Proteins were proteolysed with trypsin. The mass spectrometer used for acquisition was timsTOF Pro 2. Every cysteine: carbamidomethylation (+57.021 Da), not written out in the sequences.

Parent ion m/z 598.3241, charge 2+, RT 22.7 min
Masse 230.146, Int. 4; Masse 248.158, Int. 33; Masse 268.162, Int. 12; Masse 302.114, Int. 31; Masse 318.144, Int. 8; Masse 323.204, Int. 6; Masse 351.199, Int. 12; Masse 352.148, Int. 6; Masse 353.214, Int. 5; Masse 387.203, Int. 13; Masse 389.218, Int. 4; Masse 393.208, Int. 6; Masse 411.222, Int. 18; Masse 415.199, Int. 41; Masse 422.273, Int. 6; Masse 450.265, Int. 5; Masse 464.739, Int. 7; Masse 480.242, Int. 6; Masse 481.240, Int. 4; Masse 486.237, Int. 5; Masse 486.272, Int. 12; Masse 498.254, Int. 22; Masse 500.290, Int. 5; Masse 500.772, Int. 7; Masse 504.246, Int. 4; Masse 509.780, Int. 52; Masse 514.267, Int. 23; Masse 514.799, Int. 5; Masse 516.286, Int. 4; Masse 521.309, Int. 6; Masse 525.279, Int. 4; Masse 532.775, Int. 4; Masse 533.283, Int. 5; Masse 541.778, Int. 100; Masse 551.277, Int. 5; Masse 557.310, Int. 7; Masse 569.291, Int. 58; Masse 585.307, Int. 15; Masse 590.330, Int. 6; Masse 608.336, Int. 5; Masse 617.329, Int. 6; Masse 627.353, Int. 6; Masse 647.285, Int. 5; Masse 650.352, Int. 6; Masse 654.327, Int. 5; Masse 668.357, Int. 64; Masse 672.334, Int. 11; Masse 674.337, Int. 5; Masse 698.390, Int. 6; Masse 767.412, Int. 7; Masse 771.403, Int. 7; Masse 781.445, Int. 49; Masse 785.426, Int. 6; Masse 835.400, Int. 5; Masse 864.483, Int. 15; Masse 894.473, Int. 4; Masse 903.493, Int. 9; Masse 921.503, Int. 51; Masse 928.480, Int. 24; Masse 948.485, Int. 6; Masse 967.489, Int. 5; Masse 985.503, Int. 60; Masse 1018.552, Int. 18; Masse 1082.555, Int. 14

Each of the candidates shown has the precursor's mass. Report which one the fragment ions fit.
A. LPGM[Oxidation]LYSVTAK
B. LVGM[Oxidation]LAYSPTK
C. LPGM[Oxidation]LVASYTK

Result: C, LPGM[Oxidation]LVASYTK. Tally of matched b and y ions: 9 for A, 4 for B and 17 for C.

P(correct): 99%
Fragment assignments:
  541.778 y10++
  668.357 y6
  985.503 y9
  569.291 y5
  509.780 y10-CH4SO++
  921.503 y9-CH4SO
  781.445 y7
  415.199 b4
  248.158 y2
  302.114 int. PGM[Oxidation]
  928.480 y8
  514.267 int. PGM[Oxidation]LV
  498.254 y4
  1018.552 y10-CH4SO
  411.222 y3
  585.307 int. PGM[Oxidation]LVA
  864.483 y8-CH4SO
  1082.555 y10
  387.203 a4
  268.162 b3
  351.199 b4-CH4SO
  318.144 int. GM[Oxidation]L
  464.739 y8++
  767.412 b8-H2O
  650.352 y6-H2O
  948.485 b9
  627.353 b6
  698.390 b7
  393.208 y3-H2O
  785.426 b8
  480.242 y4-H2O
  352.148 int. SYT
  967.489 y9-H2O
  551.277 y5-H2O
  230.146 y2-H2O
  532.775 y10-H2O++